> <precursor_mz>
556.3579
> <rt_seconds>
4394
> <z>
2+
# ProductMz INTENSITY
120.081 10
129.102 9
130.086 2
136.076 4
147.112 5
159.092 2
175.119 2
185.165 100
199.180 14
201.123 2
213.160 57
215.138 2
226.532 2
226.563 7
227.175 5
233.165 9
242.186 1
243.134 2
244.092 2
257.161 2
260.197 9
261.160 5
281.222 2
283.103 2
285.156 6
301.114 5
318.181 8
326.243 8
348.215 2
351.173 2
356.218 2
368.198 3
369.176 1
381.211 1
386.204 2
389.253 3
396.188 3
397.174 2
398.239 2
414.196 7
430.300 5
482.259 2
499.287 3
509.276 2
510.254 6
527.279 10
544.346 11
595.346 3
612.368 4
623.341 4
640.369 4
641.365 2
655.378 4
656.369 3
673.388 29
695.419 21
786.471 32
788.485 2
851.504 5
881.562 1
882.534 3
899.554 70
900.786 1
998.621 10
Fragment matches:
mz,ion
129.102,y1-H2O+
130.086,y1-NH3+
147.112,y1+
185.165,a2+
199.180,internal-LI-CO
213.160,b2+
215.138,internal-IE-CO
227.175,internal-LI
242.186,y2-H2O+
243.134,internal-IE
244.092,internal-EN
260.197,y2+
283.103,internal-ENG-H2O
285.156,internal-NGI
301.114,internal-ENG
326.243,b3+
356.218,internal-LIE
398.239,internal-NGIL
414.196,internal-IENG
430.300,y4+
544.346,y5+
655.378,y6-H2O+
673.388,y6+
786.471,y7+
882.534,y8-NH3+
899.554,y8+
998.621,y9+
Peptide call: IVLIENGILK 0.99
Formula: C52H94N12O14; Error: +0.0 ppm; Share of listed intensity explained: 73%; Bonds covered: 8 of 9; Residues the ladder does not order: G7-I8

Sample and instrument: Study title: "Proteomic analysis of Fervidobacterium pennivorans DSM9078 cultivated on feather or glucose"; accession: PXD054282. The origin of the sample is Fervidobacterium pennivorans DSM 9078. Conditions of this sample: strain: DSM 9078; genome: CP003260. The peptides result from digestion with trypsin. The spectra were recorded on Orbitrap Exploris 480.